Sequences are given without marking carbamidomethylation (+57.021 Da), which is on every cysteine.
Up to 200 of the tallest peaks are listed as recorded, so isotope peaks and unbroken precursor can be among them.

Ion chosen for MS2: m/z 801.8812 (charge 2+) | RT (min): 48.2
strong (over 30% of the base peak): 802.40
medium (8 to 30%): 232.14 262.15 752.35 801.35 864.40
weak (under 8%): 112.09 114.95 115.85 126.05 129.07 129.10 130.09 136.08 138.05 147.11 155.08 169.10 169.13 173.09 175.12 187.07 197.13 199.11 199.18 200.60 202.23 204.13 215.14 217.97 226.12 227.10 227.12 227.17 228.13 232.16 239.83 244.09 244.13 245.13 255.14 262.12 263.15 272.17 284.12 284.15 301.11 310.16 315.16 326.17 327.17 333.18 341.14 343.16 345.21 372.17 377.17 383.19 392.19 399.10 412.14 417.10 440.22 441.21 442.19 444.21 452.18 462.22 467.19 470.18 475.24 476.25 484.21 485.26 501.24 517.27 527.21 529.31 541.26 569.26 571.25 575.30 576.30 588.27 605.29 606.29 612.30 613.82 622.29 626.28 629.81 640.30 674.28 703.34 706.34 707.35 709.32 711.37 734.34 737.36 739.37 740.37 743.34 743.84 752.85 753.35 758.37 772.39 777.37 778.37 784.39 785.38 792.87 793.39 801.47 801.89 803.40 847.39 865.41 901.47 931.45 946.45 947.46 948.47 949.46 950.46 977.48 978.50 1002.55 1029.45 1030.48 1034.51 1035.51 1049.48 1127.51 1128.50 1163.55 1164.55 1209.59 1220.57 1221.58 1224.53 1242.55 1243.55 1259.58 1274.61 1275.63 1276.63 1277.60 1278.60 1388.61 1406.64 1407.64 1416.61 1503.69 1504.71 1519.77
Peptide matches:
1) VPEGGEGISATEVDSR (confidence 0.99)
Mods: none | Monoisotopic mass: 1601.7533 Da | Mass error: -3.4 ppm | Bonds covered: 15 of 15 | Protein's organism: Mus musculus | Neutral mass: 1601.748 Da
Annotation:
- y2+, 262.15
- y8+, 864.40
- y15++, 752.35
- y13+, 1277.60
- y15++ iso1, 752.85
- y10+, 1034.51
- precursor++, 801.89
- y14+, 1406.64
- y8+ iso1, 865.41
- y1+, 175.12
- y13+ iso1, 1278.60
- y10+ iso1, 1035.51
- internal PE, 227.10
- y14+ iso1, 1407.64
- internal PEGGE, 470.18
- y6+, 706.34
- y7+, 777.37
- a2+, 169.13
- b2+, 197.13
- y12+, 1220.57
- b3+, 326.17
- internal PE-CO, 199.11
- y4+, 476.25
- y11+, 1163.55
- b6+, 569.26
- y15-H2O++, 743.34
- internal PEG, 284.12
- y9+, 977.48
- y15++ iso2, 753.35
- precursor-H2O++, 792.87
- y5+, 605.29
- internal PEGG, 341.14
- y14-H2O+, 1388.61
- y3+, 377.17
- internal EGG, 244.09
- b12+ iso1, 1128.50
- b12+, 1127.51
- y15-H2O++ iso1, 743.84
- b4+, 383.19
- y5-NH3+, 588.27
- y11+ iso1, 1164.55
- a8+, 711.37
- y9+ iso1, 978.50
- b8+, 739.37
- internal PEGGEG, 527.21
- y15+, 1503.69
- y2+ iso1, 263.15
- internal AT, 173.09
- internal AT-H2O, 155.08
- y15+ iso1, 1504.71
- y7+ iso1, 778.37
- b8+ iso1, 740.37
- y13-H2O+, 1259.58
- internal EG, 187.07
- a6+, 541.26
- y8-NH3+, 847.39
- b7+, 626.28
- internal GGEG, 301.11
- imm. R-NH3, 112.09
- y2-NH3+, 245.13
- b5+, 440.22

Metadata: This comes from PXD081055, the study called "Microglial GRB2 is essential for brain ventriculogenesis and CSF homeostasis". Sample species: Mus musculus. The study asks how loss of the adaptor protein GRB2 in microglia affects brain development and cerebrospinal fluid homeostasis. Whole brains from control (Grb2 fl/fl) mice and hydrocephalic mice with microglia-specific Grb2 deletion (Cx3cr1-Cre Grb2 fl/fl) were compared by label-free proteomics. Conditions of this sample: material: whole brain; genotype: microglia-specific Grb2 knockout (Cx3cr1-Cre Grb2 fl/fl); health: hydrocephalus. For digestion, trypsin was used. Acquisition details: instrument Q Exactive Plus, fragmentation HCD.